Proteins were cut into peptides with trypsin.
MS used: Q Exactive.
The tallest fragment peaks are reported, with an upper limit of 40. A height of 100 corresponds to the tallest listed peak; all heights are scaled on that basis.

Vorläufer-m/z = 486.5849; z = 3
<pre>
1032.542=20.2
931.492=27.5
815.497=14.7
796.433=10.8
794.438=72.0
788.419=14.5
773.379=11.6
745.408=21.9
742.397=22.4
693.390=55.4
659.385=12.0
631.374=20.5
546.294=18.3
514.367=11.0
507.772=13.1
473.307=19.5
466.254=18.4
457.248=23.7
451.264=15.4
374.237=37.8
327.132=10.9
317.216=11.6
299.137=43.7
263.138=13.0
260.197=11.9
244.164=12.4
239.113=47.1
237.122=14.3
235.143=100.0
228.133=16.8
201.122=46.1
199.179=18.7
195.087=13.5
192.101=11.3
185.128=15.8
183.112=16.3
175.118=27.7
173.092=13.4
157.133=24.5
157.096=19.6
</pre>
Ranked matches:
  VYYTHTGYVGGLK (confidence 99%)
Modified residues: none; Calculated monoisotopic mass: 1456.7351 Da
Assigned peaks:
ion	m/z
int VG	157.096
int GGL	228.133
a2	235.143
int TH	239.113
y2	260.197
b2	263.138
int YY-CO	299.137
y3	317.216
int YY	327.132
y4	374.237
y9-H2O++	457.248
y9++	466.254
y5	473.307
y10-H2O++	507.772
y7	693.390
y8	794.438
y9	931.492
y10	1032.542